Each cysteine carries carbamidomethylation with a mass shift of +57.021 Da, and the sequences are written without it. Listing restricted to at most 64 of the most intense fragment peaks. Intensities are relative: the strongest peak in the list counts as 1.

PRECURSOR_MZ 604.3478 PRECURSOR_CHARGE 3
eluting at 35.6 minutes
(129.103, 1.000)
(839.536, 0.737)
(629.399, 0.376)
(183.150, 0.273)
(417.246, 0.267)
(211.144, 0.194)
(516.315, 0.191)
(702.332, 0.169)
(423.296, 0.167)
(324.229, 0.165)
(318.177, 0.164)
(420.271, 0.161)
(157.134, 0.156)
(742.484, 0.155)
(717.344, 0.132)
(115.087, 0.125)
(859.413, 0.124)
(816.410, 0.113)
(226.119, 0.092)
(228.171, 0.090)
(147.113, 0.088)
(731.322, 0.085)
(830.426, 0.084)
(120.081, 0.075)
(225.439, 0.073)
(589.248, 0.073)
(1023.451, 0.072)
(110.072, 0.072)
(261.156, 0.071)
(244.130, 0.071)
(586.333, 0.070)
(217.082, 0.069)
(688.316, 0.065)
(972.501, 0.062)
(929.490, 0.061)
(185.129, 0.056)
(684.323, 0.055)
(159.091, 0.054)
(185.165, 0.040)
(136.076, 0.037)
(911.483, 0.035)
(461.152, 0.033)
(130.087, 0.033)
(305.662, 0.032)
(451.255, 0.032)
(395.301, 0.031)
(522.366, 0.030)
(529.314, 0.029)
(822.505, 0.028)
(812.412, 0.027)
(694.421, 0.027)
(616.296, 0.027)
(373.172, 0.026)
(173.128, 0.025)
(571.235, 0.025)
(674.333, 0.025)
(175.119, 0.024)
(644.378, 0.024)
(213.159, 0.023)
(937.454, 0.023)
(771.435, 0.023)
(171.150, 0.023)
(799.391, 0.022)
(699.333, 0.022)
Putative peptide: VKSEEDK[+43.0058]IPLLVVGNK, probability 0.30; else [+43.0058]-VKSEEDKIPLLVVGNK, probability 0.15
Peak labels, taking the likeliest candidate: 129.103 [y1-H2O]; 130.087 [y1-NH3]; 147.113 [y1]; 185.165 [internal-LV-CO]; 211.144 [b2-NH3]; 213.159 [internal-LV]; 217.082 [internal-SE]; 228.171 [b2]; 244.130 [y2-NH3]; 261.156 [y2]; 318.177 [y3]; 324.229 [internal-IPL]; 417.246 [y4]; 420.271 [y8 2+]; 423.296 [internal-PLLV]; 461.152 [internal-SEED]; 516.315 [y5]; 522.366 [internal-PLLVV]; 629.399 [y6]; 688.316 [b6]; 742.484 [y7]; 822.505 [y8-NH3]; 839.536 [y8]; 859.413 [b7]; 972.501 [b8]

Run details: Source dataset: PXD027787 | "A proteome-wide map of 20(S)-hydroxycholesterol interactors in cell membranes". organism=Mus musculus. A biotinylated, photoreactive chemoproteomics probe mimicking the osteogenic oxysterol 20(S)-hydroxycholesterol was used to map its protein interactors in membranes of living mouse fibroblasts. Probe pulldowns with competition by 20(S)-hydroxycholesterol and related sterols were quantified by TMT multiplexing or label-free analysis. The proteins were cleaved with trypsin. Fragmented using HCD.